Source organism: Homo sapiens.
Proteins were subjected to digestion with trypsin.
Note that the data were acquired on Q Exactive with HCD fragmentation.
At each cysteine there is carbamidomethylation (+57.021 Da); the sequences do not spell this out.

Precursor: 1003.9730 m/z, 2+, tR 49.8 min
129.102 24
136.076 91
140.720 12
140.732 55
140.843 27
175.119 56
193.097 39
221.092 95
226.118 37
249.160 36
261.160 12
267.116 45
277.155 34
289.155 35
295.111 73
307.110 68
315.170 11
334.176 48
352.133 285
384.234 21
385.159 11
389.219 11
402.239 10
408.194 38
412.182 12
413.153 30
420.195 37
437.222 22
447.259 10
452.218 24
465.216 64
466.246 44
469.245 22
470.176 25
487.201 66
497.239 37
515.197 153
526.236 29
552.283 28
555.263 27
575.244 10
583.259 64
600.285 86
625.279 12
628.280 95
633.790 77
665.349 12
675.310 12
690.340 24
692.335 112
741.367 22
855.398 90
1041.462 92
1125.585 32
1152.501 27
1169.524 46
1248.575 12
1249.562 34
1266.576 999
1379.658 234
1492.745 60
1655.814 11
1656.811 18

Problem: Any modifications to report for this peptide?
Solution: The answer is no.

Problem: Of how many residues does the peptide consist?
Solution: Number of residues: 16.

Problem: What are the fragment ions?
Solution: 136.08 immonium Y | 175.12 y1 | 193.10 a2 | 221.09 b2 | 226.12 internal PQ | 249.16 internal YI-CO | 267.12 internal YM-CO | 277.16 internal YI | 295.11 internal YM | 352.13 b3 | 408.19 internal MYI | 412.18 internal PQGE | 466.25 y3 | 487.20 a4 | 515.20 b4 | 575.24 internal PQGEY | 600.29 a5 | 625.28 y10-NH3²⁺ | 628.28 b5 | 633.79 y10²⁺ | 675.31 y5-NH3 | 690.34 y11²⁺ | 692.34 y5 | 741.37 b6 | 855.40 y6 | 1041.46 y8 | 1152.50 y9-NH3 | 1169.52 y9 | 1248.58 y10-H2O | 1249.56 y10-NH3 | 1266.58 y10 | 1379.66 y11 | 1492.75 y12 | 1655.81 y13 | 1656.81 y13 iso1

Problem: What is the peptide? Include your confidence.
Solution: GYMYILPQGEYPEYQR
Probability correct: 99%
Other candidates: nothing close

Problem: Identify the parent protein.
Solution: Gamma-crystallin S (CRYGS, P22914), residues 57 to 72.

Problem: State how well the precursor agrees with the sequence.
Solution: The computed m/z is 1003.9695; the error is therefore +3.5 ppm.

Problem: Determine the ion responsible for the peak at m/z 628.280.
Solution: Assignment for m/z 628.280: b5, i.e. the first 5 residues (GYMYI), charge 1+.